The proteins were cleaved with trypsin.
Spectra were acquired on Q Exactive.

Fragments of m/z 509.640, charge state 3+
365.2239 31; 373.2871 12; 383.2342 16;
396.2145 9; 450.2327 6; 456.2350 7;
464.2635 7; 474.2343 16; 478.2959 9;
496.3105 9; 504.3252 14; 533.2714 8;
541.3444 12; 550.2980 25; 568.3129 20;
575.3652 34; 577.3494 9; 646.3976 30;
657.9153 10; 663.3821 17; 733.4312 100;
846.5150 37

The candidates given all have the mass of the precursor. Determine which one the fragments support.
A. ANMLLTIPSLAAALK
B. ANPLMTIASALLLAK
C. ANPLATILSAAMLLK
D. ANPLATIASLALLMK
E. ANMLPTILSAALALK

It is C, ANPLATILSAAMLLK.

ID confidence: 99%
Peak annotations:
- 373.2871: y3
- 383.2342: int(PLAT)
- 450.2327: b5-NH3
- 504.3252: y4
- 550.2980: b6-H2O
- 568.3129: b6
- 575.3652: y5
- 646.3976: y6
- 663.3821: b7-H2O
- 733.4312: y7
- 846.5150: y8